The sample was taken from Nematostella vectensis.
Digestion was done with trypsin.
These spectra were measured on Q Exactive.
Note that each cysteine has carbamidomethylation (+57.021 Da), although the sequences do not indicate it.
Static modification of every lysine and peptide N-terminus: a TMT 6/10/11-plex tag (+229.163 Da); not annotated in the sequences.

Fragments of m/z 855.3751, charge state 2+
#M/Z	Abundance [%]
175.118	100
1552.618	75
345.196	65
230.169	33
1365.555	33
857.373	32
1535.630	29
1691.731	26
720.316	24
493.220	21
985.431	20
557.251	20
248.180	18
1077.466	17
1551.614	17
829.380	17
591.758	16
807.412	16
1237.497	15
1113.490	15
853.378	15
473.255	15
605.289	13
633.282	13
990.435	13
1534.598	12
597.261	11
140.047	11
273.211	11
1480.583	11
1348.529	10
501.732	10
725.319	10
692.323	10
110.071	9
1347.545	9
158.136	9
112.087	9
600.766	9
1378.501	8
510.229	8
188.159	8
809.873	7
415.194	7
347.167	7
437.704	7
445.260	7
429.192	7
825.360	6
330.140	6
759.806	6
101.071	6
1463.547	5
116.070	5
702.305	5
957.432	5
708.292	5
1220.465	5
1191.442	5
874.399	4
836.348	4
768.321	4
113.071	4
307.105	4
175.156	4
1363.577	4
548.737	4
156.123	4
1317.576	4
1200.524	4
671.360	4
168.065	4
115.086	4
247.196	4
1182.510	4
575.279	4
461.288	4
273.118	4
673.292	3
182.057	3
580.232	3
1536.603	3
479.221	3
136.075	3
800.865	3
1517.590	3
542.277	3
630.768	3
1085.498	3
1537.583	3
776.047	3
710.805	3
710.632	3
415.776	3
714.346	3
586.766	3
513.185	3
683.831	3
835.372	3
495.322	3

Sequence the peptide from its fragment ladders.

The precursor is at m/z 855.3751, its charge is 2+, and its neutral mass is 1708.736 Da.

We read the y series from the C-terminus, starting from water plus a proton (19.018):
y1 175.118: +156.100 = R
y3 347.167: +172.049 = possibly D + G (order not shown)
y4 510.229: +163.062 = Y
y5 597.261: +87.032 = S
y6 725.319: +128.058 = Q
y7 853.378: +128.059 = Q
y8 990.435: +137.057 = H
y9 1077.466: +87.031 = S
y10 1237.497: +160.031 = C(+57.02)
y11 1365.555: +128.058 = Q
Delta mass, final y ion to intact peptide (MH+): 344.19 = D with the terminal +229.16

b series, reading in from the N-terminus, initial value a proton (1.007):
b1 345.196: +344.189 = D with the terminal +229.16
b2 473.255: +128.059 = Q
b3 633.282: +160.027 = C(+57.02)
b4 720.316: +87.034 = S
b5 857.373: +137.057 = H
b6 985.431: +128.058 = Q
b7 1113.490: +128.059 = Q
b8 1200.524: +87.034 = S
b9 1363.577: +163.053 = Y
b11 1535.630: +172.053 = possibly D + G (order not shown)
Remaining mass between the last b ion and MH+ - H2O: 156.10 = R

Putting the steps together: DQCSHQQSY[172.053]R. This is not a full sequence.

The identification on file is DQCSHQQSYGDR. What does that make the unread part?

- GD: calculated 172.048, observed 172.053
Peptide mass: 1708.743 Da (calculated).

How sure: very high
Fragment matches:
  175.118 y1
  347.167 y3
  510.229 y4
  597.261 y5
  725.319 y6
  853.378 y7
  990.435 y8
  1077.466 y9
  1237.497 y10
  1365.555 y11
  345.196 b1
  473.255 b2
  633.282 b3
  720.316 b4
  857.373 b5
  985.431 b6
  493.220 b6^2+
  1113.490 b7
  557.251 b7^2+
  1200.524 b8
  600.766 b8^2+
  1363.577 b9
  710.805 b10^2+
  1535.630 b11
  768.321 b11^2+
  273.118 y2-NH3
  330.140 y3-NH3
  580.232 y5-NH3
  708.292 y6-NH3
  835.372 y7-H2O
  836.348 y7-NH3
  1220.465 y10-NH3
  1347.545 y11-H2O
  1348.529 y11-NH3
  702.305 b4-H2O
  548.737 b7-NH3^2+
  1182.510 b8-H2O
  591.758 b8-H2O^2+
  673.292 b9-H2O^2+
  759.806 b11-NH3^2+
  445.260 a2
  605.289 a3
  692.323 a4
  829.380 a5
  957.432 a6
  1085.498 a7
  513.185 internal QCSH
  101.071 imm Q
  110.071 imm H
  112.087 imm R-NH3
  136.075 imm Y
  230.169 tag ion